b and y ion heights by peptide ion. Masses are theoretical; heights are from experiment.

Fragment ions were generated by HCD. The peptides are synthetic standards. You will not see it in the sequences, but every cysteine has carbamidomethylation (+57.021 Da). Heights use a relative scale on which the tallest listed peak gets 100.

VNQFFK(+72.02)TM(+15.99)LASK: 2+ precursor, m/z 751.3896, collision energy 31
147.113 72 y1
214.119 69 b2
234.145 96 y2
305.182 49 y3
342.177 97 b3
418.266 25 y4
433.736 5 y7^2
469.243 4 b7^2
489.246 35 b4
507.270 16 y8^2
565.301 53 y5
580.805 16 y9^2
666.349 81 y6
866.465 65 y7
937.478 1 b7
1013.534 100 y8
1160.602 53 y9
1268.634 5 b10

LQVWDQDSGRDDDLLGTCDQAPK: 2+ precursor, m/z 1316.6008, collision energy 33
147.113 20 y1
242.150 62 b2
244.166 100 y2
315.203 24 y3
341.218 19 b3
443.261 27 y4
527.298 5 b4
558.288 8 y5
718.319 12 y6
765.826 5 b13^2
819.367 7 y7
876.388 18 y8
995.942 10 y18^2
1102.556 12 y10
1146.495 10 y20^2
1217.583 8 y11
1300.592 9 b11
1415.619 13 b12
1530.646 28 b13
1643.730 10 b14
1747.792 8 y16
1756.814 13 b15

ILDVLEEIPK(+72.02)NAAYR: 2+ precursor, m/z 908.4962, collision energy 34
175.119 9 y1
227.175 14 b2
338.182 3 y2
342.202 43 b3
409.219 4 y3
441.271 12 b4
446.238 2 y7^2
480.257 3 y4
554.355 3 b5
594.299 3 y5
683.397 3 b6
794.416 3 y6
795.412 1 y13^2
812.440 4 b7
891.468 100 y7
1004.552 24 y8
1133.595 26 y9
1262.638 39 y10
1375.722 28 y11
1474.790 4 y12
1589.817 7 y13

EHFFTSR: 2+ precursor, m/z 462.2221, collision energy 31
175.119 28 y1
262.151 5 y2
267.109 48 b2
363.199 14 y3
397.701 26 y6^2
414.177 12 b3
510.267 48 y4
561.246 2 b4
657.336 100 y5
794.394 2 y6

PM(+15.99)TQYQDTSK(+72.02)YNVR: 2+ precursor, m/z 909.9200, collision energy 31
175.119 66 y1
245.095 100 b2
274.187 9 y2
346.143 29 b3
388.230 29 y3
474.202 17 b4
551.294 28 y4
637.265 18 b5
716.308 3 b11^2
751.410 14 y5
765.324 8 b6
838.442 72 y6
880.351 12 b7
939.489 49 y7
1054.516 62 y8
1068.430 5 b9
1182.575 70 y9
1345.638 77 y10
1473.697 11 y11
1545.653 1 b12
1574.745 41 y12

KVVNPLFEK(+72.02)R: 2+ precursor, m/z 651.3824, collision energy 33
175.119 100 y1
228.171 11 b2
327.239 30 b3
375.235 39 y2
441.282 10 b4
651.346 24 y4
651.419 7 b6
764.430 8 y5
861.483 100 y6
1074.594 56 y8
1173.663 9 y9

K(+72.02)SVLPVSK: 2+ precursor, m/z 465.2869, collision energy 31
147.113 66 y1
215.637 1 y4^2
234.145 44 y2
250.658 1 b4^2
272.179 38 y5^2
288.155 28 b2
299.184 3 b5^2
333.213 7 y3
365.229 1 y7^2
387.224 70 b3
430.266 100 y4
500.308 18 b4
543.350 45 y5
597.361 4 b5
642.419 38 y6
696.429 4 b6
729.451 65 y7

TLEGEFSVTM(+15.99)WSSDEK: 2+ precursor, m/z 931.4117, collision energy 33
147.113 27 y1
215.139 100 b2
276.155 25 y2
344.182 21 b3
391.182 8 y3
401.203 14 b4
478.214 34 y4
530.246 7 b5
565.246 74 y5
677.314 7 b6
751.326 65 y6
898.361 19 y7
999.409 86 y8
1098.477 29 y9
1185.509 58 y10
1332.578 43 y11
1518.642 27 y13
1647.684 12 y14